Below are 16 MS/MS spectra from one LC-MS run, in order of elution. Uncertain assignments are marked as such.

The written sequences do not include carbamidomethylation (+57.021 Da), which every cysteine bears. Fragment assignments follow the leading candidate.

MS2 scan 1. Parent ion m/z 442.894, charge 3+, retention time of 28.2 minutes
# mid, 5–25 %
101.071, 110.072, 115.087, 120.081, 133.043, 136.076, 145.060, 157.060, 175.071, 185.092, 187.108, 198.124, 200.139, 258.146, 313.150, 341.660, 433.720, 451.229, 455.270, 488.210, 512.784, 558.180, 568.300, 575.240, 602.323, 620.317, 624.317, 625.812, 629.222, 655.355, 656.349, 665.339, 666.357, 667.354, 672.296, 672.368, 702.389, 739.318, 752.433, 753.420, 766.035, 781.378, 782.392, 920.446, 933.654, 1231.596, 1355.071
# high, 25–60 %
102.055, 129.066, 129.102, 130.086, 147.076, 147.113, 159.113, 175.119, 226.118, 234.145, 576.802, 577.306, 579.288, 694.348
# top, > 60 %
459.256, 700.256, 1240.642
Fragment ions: 101.071 = immonium Q, 102.055 = immonium E, 129.102 = y1-H2O, 130.086 = y1-NH3, 147.076 = a2, 147.113 = y1, 157.060 = b2-H2O, 175.071 = b2, 234.145 = y2, 313.150 = int. PQS, 459.256 = y4, 488.210 = int. SEDR, 575.240 = b5, 576.802 = y10 2+, 620.317 = y11 2+, 672.296 = b6, 752.433 = y7
Sequence: SSEDRPPVPQSK
ID confidence: confident
Not ruled out: nothing close
Calculated monoisotopic mass: 1325.6575 Da | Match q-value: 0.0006 | Residues whose order the peaks leave open: E3-R5, P7-V8, P9-Q10

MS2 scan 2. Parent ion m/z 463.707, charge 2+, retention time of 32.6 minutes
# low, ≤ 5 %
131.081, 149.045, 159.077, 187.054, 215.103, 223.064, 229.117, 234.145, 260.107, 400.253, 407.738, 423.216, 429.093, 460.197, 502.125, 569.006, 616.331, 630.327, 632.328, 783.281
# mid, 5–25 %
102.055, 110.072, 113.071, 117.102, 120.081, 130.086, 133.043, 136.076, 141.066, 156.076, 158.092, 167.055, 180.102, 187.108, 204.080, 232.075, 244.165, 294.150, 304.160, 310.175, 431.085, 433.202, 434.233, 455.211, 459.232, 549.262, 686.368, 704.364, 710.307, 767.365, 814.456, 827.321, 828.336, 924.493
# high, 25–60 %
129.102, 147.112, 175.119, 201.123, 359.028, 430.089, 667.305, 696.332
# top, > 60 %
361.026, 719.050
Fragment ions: 102.055 = immonium E, 120.081 = immonium F, 133.043 = immonium C(cam), 158.092 = y1-NH3, 175.119 = y1, 260.107 = b2, 304.160 = y2, 433.202 = y3, 667.305 = y5, 827.321 = y6
Sequence: VCSFEER
ID confidence: probable
Not ruled out: nothing close
Calculated monoisotopic mass: 925.3964 Da | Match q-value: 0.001 | Residues whose order the peaks leave open: S3-F4
Probable co-eluting peptide: CAFDGTTR, charge 2, m/z 464.20; its peaks: 232.075 = b2, 434.233 = y4, 549.262 = y5, 696.332 = y6, 767.365 = y7

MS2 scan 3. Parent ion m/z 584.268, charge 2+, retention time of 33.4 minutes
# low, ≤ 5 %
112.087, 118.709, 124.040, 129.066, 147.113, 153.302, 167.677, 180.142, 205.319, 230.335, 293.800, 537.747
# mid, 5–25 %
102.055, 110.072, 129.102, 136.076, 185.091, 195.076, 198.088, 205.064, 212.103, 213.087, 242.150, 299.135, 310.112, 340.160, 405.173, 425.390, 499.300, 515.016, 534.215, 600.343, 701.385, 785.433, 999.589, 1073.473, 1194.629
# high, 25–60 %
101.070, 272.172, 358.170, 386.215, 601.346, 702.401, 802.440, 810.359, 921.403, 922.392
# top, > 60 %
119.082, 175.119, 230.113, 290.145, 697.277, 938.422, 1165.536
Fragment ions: 101.070 = immonium Q, 102.055 = immonium E, 112.087 = immonium R-NH3, 136.076 = immonium Y, 175.119 = y1, 212.103 = b2-H2O, 213.087 = b2-NH3, 230.113 = b2, 242.150 = int. QI, 290.145 = y2, 340.160 = b3-H2O, 358.170 = b3, 405.173 = y3, 534.215 = y4, 697.277 = y5, 810.359 = y6, 921.403 = y7-NH3, 938.422 = y7
Sequence: TQQIYEDDR
ID confidence: confident
Not ruled out: nothing close
Calculated monoisotopic mass: 1166.5204 Da | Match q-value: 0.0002 | Residues whose order the peaks leave open: T1-Q2

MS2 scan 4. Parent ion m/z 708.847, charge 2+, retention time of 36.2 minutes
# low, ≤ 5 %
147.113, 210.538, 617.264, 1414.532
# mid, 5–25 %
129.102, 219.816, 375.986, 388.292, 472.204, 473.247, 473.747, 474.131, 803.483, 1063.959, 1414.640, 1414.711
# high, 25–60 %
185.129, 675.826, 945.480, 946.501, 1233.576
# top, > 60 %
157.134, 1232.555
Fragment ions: 129.102 = y1-H2O, 147.113 = y1, 157.134 = a2, 185.129 = b2, 388.292 = y3, 472.204 = b5, 473.247 = y8 2+, 945.480 = y8, 1232.555 = y11
Sequence: AIGDDPSDEELKK
ID confidence: probable
Not ruled out: nothing close
Calculated monoisotopic mass: 1415.6780 Da | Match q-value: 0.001 | Residues whose order the peaks leave open: A1-I2, G3-D5, P6-E10, L11-K12

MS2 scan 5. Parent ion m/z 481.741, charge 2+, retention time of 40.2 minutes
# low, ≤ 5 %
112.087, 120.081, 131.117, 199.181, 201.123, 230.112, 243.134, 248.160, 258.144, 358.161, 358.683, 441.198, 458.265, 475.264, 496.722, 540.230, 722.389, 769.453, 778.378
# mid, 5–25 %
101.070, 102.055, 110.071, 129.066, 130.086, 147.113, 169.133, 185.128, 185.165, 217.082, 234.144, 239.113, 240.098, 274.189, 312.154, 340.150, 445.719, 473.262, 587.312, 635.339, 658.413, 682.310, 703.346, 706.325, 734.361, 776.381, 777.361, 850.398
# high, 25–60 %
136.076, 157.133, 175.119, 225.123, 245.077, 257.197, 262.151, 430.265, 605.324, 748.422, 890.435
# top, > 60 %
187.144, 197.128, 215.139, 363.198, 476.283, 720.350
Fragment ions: 102.055 = a1, 112.087 = immonium R-NH3, 175.119 = y1, 215.139 = a2, 217.082 = int. DE-CO, 225.123 = b2-H2O, 243.134 = b2, 245.077 = int. DE, 262.151 = y2, 340.150 = b3-H2O, 358.161 = b3, 363.198 = y3, 476.283 = y4, 587.312 = y5-H2O, 605.324 = y5, 720.350 = y6
Sequence: EIDELTSR
ID confidence: confident
Not ruled out: nothing close
Calculated monoisotopic mass: 961.4716 Da | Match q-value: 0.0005 | Residues whose order the peaks leave open: E1-I2

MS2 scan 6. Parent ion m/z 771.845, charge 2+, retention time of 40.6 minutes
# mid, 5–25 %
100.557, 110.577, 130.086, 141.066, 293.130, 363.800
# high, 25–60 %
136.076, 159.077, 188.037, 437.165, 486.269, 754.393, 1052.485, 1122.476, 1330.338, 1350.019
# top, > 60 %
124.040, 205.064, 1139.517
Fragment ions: 130.086 = y1-NH3, 136.076 = immonium Y, 141.066 = b2-CH4SO, 205.064 = b2, 1052.485 = y8, 1122.476 = y9-NH3, 1139.517 = y9
Sequence: GM(+15.99)AQSYEENLQEK
ID confidence: probable
Not ruled out: nothing close
Calculated monoisotopic mass: 1541.6668 Da | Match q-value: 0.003 | Residues whose order the peaks leave open: G1-M2, A3-Q4, Y6-K13

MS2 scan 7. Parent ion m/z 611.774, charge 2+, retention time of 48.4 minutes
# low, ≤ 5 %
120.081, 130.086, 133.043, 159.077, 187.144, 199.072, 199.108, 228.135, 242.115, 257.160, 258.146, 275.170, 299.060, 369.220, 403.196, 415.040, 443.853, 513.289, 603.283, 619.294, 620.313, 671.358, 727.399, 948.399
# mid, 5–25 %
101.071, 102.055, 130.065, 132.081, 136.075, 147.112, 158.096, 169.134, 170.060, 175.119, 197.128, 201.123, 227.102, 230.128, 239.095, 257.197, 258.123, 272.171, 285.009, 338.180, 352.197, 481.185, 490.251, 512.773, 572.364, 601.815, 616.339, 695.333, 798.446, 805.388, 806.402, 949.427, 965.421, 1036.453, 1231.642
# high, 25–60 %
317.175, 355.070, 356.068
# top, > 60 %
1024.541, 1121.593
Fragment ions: 102.055 = immonium E, 130.086 = y1-NH3, 133.043 = immonium C(cam), 147.112 = y1, 230.128 = a2, 258.123 = b2, 403.196 = y7 2+, 490.251 = y4, 619.294 = y5, 805.388 = y7, 948.399 = y8-NH3, 965.421 = y8, 1036.453 = y9
Sequence: WACSVEDEVK
ID confidence: probable
Not ruled out: nothing close
Calculated monoisotopic mass: 1221.5336 Da | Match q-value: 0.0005 | Residues whose order the peaks leave open: S4-V5, D7-V9

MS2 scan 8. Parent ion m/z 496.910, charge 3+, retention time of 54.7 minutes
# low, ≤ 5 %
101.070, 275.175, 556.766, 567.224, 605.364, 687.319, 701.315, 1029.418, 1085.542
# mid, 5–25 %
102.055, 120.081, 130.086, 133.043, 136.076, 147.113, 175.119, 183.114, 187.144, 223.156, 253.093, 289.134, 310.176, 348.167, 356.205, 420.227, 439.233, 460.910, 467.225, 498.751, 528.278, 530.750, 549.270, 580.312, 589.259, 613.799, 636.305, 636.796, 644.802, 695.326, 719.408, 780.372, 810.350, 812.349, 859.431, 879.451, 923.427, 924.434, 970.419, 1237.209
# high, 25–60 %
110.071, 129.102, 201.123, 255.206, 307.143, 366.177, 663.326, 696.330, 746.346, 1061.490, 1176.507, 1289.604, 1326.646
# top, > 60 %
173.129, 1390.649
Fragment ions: 102.055 = immonium E, 110.071 = immonium H, 129.102 = y1-H2O, 130.086 = y1-NH3, 133.043 = immonium C(cam), 147.113 = y1, 173.129 = a2, 183.114 = b2-H2O, 201.123 = b2, 289.134 = y2-H2O, 307.143 = y2, 366.177 = int. LDH, 420.227 = y3, 467.225 = int. TLDH, 498.751 = y8-CH4SO 2+, 530.750 = y8 2+, 549.270 = y4, 644.802 = y10 2+, 663.326 = y11-CH4SO 2+, 695.326 = y11 2+, 746.346 = y6-CH4SO, 810.350 = y6, 859.431 = y7-CH4SO, 923.427 = y7
Sequence: VTLDHIM(+15.99)NELCK
ID confidence: confident
Not ruled out: nothing close
Calculated monoisotopic mass: 1487.7112 Da | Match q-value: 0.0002 | Residues whose order the peaks leave open: L3-D4, M7-N8

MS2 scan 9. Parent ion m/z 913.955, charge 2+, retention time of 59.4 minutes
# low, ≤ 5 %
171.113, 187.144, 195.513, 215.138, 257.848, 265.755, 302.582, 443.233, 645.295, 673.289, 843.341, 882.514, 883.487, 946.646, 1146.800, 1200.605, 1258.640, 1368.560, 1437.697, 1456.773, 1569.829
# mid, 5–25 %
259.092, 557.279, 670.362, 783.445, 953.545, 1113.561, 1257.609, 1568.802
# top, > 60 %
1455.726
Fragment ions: 171.113 = int. AV, 259.092 = b2, 443.233 = y4, 557.279 = y5, 670.362 = y6, 783.445 = y7, 882.514 = y8, 953.545 = y9, 1200.605 = y11, 1455.726 = y14, 1568.802 = y15
Sequence: EELPTGSCAVIINGPNR
ID confidence: confident
Not ruled out: nothing close
Calculated monoisotopic mass: 1825.8992 Da | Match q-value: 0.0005 | Residues whose order the peaks leave open: P4-G6, S7-C8, G14-R17

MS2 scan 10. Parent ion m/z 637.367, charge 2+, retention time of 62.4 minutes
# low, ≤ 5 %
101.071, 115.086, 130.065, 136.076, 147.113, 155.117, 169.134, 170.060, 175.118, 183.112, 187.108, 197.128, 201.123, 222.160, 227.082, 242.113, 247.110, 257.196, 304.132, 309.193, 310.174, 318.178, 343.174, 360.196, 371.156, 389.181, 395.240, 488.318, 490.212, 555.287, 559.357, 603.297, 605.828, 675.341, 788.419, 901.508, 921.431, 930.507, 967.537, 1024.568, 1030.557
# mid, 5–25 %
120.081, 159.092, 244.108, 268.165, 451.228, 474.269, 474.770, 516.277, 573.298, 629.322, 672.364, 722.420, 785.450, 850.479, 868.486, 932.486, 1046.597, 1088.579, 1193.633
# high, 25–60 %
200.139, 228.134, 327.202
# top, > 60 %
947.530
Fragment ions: 101.071 = immonium Q, 136.076 = immonium Y, 169.134 = int. VP-CO, 175.118 = y1, 183.112 = int. TV-H2O, 197.128 = int. VP, 200.139 = a2, 201.123 = int. TV, 228.134 = b2, 309.193 = b3-H2O, 310.174 = b3-NH3, 327.202 = b3, 389.181 = int. PQY, 474.269 = y8 2+, 488.318 = y4, 559.357 = y5, 722.420 = y6, 850.479 = y7, 930.507 = y8-NH3, 947.530 = y8, 1046.597 = y9
Sequence: NLVPQYATVIR
ID confidence: confident
Not ruled out: nothing close
Calculated monoisotopic mass: 1272.7190 Da | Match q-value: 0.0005 | Residues whose order the peaks leave open: N1-L2, T8-I10
Probable co-eluting peptide: WGVM(+15.99)LVGPTGGGK, charge 2, m/z 637.83; its peaks: 147.113 = y1, 244.108 = b2, 318.178 = y4, 343.174 = b3, 490.212 = b4, 516.277 = y6, 573.298 = y7, 603.297 = b5, 672.364 = y8, 785.450 = y9, 932.486 = y10, 1088.579 = y12

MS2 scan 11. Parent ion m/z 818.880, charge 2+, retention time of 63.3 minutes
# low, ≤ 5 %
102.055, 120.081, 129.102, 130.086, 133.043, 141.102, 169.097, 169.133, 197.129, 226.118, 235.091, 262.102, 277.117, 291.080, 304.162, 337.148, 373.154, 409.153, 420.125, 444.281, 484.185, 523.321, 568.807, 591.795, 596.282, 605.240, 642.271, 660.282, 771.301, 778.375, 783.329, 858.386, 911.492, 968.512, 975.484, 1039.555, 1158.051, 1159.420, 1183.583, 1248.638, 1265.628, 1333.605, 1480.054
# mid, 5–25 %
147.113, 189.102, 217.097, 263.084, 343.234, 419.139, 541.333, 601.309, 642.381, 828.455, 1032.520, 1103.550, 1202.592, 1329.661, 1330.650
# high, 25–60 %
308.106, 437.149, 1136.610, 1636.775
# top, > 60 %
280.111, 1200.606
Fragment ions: 102.055 = immonium E, 120.081 = immonium F, 129.102 = y1-H2O, 130.086 = y1-NH3, 133.043 = a1, 141.102 = int. PA-CO, 147.113 = y1, 169.097 = int. PA, 169.133 = int. PV-CO, 197.129 = int. PV, 226.118 = int. PAG, 277.117 = int. FE, 280.111 = a2, 308.106 = b2, 343.234 = y3, 373.154 = int. PAGM(+15.99), 409.153 = a3, 419.139 = b3-H2O, 437.149 = b3, 444.281 = y4, 523.321 = y5-H2O, 541.333 = y5, 591.795 = y11-H2O 2+, 605.240 = b5, 642.381 = y6, 660.282 = int. PAGM(+15.99)WT, 828.455 = y7, 911.492 = y8-CH4SO, 975.484 = y8, 1032.520 = y9, 1039.555 = y10-CH4SO, 1103.550 = y10, 1136.610 = y11-CH4SO, 1183.583 = y11-NH3, 1200.606 = y11, 1329.661 = y12
Sequence: CFEPAGM(+15.99)WTPTPVK
ID confidence: confident
Not ruled out: nothing close
Calculated monoisotopic mass: 1635.7425 Da | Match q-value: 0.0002 | Residues whose order the peaks leave open: C1-F2, P12-V13

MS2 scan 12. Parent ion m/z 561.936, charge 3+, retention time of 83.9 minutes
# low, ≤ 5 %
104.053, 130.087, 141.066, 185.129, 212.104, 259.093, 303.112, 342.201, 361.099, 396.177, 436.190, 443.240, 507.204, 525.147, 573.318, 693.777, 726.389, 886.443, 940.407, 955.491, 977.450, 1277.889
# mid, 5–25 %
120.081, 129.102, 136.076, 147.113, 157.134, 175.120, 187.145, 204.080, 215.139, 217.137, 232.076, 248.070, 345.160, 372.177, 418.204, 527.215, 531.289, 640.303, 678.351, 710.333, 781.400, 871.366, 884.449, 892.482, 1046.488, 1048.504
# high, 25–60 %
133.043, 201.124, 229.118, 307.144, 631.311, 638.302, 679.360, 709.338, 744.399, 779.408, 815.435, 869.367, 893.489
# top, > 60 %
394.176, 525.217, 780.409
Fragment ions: 104.053 = immonium M, 129.102 = y1-H2O, 130.087 = y1-NH3, 133.043 = immonium C(cam), 147.113 = y1, 157.134 = int. IA-CO, 185.129 = int. IA, 204.080 = int. AC-CO, 232.076 = int. AC, 248.070 = int. SC, 259.093 = int. EE, 303.112 = int. ACA, 307.144 = y2, 345.160 = int. IAC, 372.177 = int. IEE, 394.176 = y3, 507.204 = y4-H2O, 525.217 = y4, 631.311 = b5, 638.302 = y5, 709.338 = y6, 726.389 = b6-H2O, 744.399 = b6, 815.435 = b7, 869.367 = y7, 940.407 = y8
Sequence: KMIEEIACAIMSCK
ID confidence: confident
Not ruled out: nothing close
Calculated monoisotopic mass: 1682.7864 Da | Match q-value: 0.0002 | Residues whose order the peaks leave open: K1-E5
Probable co-eluting peptide: DLITFLQDR, charge 2, m/z 560.80; its peaks: 175.120 = y1, 229.118 = b2, 342.201 = b3, 418.204 = y3, 531.289 = y4, 779.408 = y6

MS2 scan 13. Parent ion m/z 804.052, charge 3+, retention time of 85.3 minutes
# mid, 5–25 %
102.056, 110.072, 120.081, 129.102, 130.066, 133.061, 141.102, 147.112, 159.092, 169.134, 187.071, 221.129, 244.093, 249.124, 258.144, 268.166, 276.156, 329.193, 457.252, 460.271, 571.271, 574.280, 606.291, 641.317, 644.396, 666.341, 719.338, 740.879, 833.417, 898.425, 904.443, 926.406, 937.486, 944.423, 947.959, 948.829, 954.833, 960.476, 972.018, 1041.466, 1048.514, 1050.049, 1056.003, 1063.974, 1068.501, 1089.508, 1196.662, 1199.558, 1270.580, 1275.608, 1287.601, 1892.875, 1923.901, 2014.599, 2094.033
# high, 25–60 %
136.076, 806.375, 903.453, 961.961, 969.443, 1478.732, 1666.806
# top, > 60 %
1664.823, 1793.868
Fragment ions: 120.081 = immonium F, 136.076 = immonium Y, 268.166 = int. PVA, 329.193 = y3, 457.252 = y4, 719.338 = y6, 806.375 = y7, 926.406 = b8-H2O, 944.423 = b8, 969.443 = y8, 1041.466 = b9, 1068.501 = y9, 1199.558 = y10, 1270.580 = y11
Sequence: M(+15.99)QIGYATYPVAMVYSFDQGPR
ID confidence: probable
Not ruled out: nothing close
Calculated monoisotopic mass: 2409.1133 Da | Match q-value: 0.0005 | Residues whose order the peaks leave open: M1-Y8, F16-D17, G19-R21
Probable co-eluting peptide: AFVHWYVGEGM(+15.99)EEGEFSEAREDLAALEK, charge 4, m/z 804.62; its peaks: 147.112 = y1, 276.156 = y2, 641.317 = b5, 644.396 = y6, 903.453 = b7, 960.476 = b8, 1089.508 = b9

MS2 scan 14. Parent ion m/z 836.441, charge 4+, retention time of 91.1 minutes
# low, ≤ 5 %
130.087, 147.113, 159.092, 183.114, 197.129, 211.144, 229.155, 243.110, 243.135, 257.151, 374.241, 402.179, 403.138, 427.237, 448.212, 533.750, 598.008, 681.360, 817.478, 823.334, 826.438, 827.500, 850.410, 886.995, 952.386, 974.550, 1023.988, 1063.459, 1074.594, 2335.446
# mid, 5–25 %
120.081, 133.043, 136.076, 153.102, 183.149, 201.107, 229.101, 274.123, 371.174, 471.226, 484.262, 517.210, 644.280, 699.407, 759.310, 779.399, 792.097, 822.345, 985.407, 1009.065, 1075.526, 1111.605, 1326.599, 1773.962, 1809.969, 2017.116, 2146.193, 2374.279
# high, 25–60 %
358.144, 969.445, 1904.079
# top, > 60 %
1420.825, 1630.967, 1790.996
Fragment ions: 120.081 = immonium F, 130.087 = y1-NH3, 133.043 = immonium C(cam), 147.113 = y1, 183.149 = int. PL-CO, 197.129 = int. PV, 201.107 = int. PM-CO, 211.144 = int. PL, 229.101 = int. PM, 243.110 = b2, 243.135 = y4-H2O 2+, 274.123 = int. CL, 358.144 = int. PME, 371.174 = int. ICP, 374.241 = y3, 402.179 = int. QCL, 403.138 = b3, 471.226 = int. LPME, 484.262 = int. LICP, 517.210 = int. CLQD, 644.280 = b5, 681.360 = int. PLPMEL, 699.407 = y6, 759.310 = b6, 792.097 = y20 3+, 827.500 = y7, 886.995 = y15-H2O 2+, 969.445 = b8, 974.550 = y8, 1111.605 = y9, 1326.599 = b11, 1420.825 = y12, 1630.967 = y14, 1773.962 = y15-NH3, 1790.996 = y15, 1904.079 = y16, 2146.193 = y18, 2374.279 = y20
Sequence: NQCLQDPLPMELICPLPVIHFKPVENLK
ID confidence: confident
Not ruled out: nothing close
Calculated monoisotopic mass: 3341.7338 Da | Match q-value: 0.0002 | Residues whose order the peaks leave open: N1-Q2, L4-Q5, P7-L8, P9-M10, P15-L16, P17-I19, P23-E25, N26-L27

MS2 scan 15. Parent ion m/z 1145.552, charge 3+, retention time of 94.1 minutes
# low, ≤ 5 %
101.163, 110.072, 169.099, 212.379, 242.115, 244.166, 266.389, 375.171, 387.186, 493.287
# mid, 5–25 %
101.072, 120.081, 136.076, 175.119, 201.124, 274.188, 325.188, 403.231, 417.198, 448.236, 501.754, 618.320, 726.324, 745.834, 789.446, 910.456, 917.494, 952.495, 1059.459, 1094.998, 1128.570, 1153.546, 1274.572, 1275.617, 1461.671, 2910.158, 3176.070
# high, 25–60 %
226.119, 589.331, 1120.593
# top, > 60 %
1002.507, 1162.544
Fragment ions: 101.072 = immonium Q, 120.081 = immonium F, 169.099 = int. PA, 175.119 = y1, 201.124 = b2, 274.188 = y2, 387.186 = int. ATVD, 403.231 = y3, 417.198 = b4, 501.754 = y9 2+, 589.331 = y5, 1002.507 = y9, 1162.544 = y10, 1275.617 = y11, 1461.671 = y13
Sequence: LSDTPANQMTPSIFAQATVDALCPCGVSVEVR
ID confidence: probable
Not ruled out: nothing close
Calculated monoisotopic mass: 3433.6316 Da | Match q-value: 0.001 | Residues whose order the peaks leave open: L1-S2, D3-T4, P5-V19, D20-A21, P24-V27, S28-V29

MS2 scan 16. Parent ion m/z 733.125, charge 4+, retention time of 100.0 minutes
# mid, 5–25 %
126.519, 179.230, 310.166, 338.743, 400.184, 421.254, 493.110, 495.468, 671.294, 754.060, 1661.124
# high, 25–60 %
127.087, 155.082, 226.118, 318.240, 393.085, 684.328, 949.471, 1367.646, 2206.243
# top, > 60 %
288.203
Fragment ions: 127.087 = a2, 155.082 = b2, 226.118 = b3, 288.203 = y2, 400.184 = b5, 684.328 = y11 2+, 1367.646 = y11
Sequence: GPASSCLAAAILHTLVPCAEWAHLDIR
ID confidence: possible
Not ruled out: nothing close

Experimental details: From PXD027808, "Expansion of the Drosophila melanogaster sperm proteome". The sample analysed here came from Drosophila melanogaster. Sample conditions: strain: w1118; material: sperm from seminal vesicles; time: 7 days old; medium: cornmeal medium. Peptides were generated by digestion with trypsin. Analysis was carried out on Q Exactive.